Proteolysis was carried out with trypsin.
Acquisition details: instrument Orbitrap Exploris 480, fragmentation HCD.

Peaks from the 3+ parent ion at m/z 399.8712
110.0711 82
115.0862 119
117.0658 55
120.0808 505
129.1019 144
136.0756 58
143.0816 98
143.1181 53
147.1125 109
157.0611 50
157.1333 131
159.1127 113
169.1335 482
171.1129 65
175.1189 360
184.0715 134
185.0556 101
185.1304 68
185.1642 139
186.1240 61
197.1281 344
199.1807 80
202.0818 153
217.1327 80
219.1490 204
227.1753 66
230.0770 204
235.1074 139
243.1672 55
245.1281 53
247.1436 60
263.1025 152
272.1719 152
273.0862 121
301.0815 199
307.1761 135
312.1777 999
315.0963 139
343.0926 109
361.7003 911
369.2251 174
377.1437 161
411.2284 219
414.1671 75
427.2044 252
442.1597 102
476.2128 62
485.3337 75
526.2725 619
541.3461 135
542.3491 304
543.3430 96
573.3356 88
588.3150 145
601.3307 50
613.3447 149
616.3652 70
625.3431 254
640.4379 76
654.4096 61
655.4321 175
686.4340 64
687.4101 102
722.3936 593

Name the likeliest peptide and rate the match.
NDFVPVVDHR [99%]

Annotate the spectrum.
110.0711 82 imm H
115.0862 119 unassigned
117.0658 55 unassigned
120.0808 505 imm F
129.1019 144 unassigned
136.0756 58 unassigned
143.0816 98 unassigned
143.1181 53 unassigned
147.1125 109 unassigned
157.0611 50 unassigned
157.1333 131 unassigned
159.1127 113 unassigned
169.1335 482 internal-VP-CO
171.1129 65 unassigned
175.1189 360 y1
184.0715 134 unassigned
185.0556 101 unassigned
185.1304 68 unassigned
185.1642 139 unassigned
186.1240 61 unassigned
197.1281 344 internal-VP
199.1807 80 unassigned
202.0818 153 a2
217.1327 80 unassigned
219.1490 204 internal-FV-CO
227.1753 66 unassigned
230.0770 204 b2
235.1074 139 internal-DF-CO
243.1672 55 unassigned
245.1281 53 unassigned
247.1436 60 internal-FV
263.1025 152 internal-DF
272.1719 152 unassigned
273.0862 121 unassigned
301.0815 199 unassigned
307.1761 135 unassigned
312.1777 999 y2
315.0963 139 unassigned
343.0926 109 unassigned
361.7003 911 y6^2+
369.2251 174 unassigned
377.1437 161 b3
411.2284 219 unassigned
414.1671 75 unassigned
427.2044 252 y3
442.1597 102 unassigned
476.2128 62 b4
485.3337 75 unassigned
526.2725 619 y4
541.3461 135 unassigned
542.3491 304 unassigned
543.3430 96 unassigned
573.3356 88 unassigned
588.3150 145 unassigned
601.3307 50 unassigned
613.3447 149 unassigned
616.3652 70 unassigned
625.3431 254 y5
640.4379 76 unassigned
654.4096 61 unassigned
655.4321 175 unassigned
686.4340 64 unassigned
687.4101 102 unassigned
722.3936 593 y6